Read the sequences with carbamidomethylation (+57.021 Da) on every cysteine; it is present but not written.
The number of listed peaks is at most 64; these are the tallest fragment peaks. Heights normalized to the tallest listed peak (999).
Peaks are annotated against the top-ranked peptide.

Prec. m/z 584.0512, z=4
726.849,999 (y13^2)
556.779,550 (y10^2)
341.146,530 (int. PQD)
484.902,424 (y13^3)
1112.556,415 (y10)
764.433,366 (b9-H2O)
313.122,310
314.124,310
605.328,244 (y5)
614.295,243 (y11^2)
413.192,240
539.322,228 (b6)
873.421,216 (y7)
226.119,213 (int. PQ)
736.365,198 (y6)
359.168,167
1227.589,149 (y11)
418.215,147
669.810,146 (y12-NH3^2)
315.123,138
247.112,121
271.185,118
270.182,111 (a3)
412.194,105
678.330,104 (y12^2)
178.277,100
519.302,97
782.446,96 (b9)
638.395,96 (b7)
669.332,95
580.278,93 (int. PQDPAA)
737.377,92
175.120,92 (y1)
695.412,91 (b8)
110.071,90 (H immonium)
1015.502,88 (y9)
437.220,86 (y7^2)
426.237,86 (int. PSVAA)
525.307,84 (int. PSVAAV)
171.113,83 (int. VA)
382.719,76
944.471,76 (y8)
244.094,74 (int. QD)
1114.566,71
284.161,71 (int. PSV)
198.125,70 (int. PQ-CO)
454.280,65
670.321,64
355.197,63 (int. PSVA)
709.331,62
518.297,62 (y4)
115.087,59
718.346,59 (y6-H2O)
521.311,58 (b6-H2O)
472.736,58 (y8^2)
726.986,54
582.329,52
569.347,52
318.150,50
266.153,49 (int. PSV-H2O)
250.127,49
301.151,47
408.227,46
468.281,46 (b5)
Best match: LPSVAAVGSVPQDPAAHMSITER, probability 0.99
Molecular formula: C100H165N29O33S
Precursor error: -3.8 ppm
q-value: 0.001
Protein: Lipopolysaccharide-responsive and beige-like anchor protein (Lrba, E9Q3Y4)
Species: Mus musculus
Neutral mass: 2332.176 Da

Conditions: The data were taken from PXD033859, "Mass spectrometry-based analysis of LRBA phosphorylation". Biological source: Mus musculus. Conditions of this sample: strain: HEK293T; extract: trypsin digest. Protein cleavage by trypsin. Acquisition instrument: Orbitrap Fusion Lumos.